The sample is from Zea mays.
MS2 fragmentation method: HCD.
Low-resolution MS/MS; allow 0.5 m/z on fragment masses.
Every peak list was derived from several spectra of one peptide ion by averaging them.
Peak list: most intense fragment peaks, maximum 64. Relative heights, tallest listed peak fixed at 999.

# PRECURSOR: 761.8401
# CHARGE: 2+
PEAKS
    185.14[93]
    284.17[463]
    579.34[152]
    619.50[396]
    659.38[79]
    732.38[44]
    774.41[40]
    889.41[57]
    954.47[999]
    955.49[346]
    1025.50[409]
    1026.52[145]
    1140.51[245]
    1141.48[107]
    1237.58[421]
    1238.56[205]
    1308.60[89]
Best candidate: ITAPDAPYDDDAMK [90%]
Modified residues: none; Formula: C65H99N15O25S; Theoretical neutral mass: 1521.6657 Da; Residues whose order the peaks leave open: I1-T2, P7-D9, D10-K14
Interpreted peaks:
- y5, 579.34
- y11²⁺, 619.50
- y8, 954.47
- y8+i, 955.49
- y9, 1025.50
- y9+i, 1026.52
- y10, 1140.51
- y10+i, 1141.48
- y11, 1237.58
- y11+i, 1238.56
- y12, 1308.60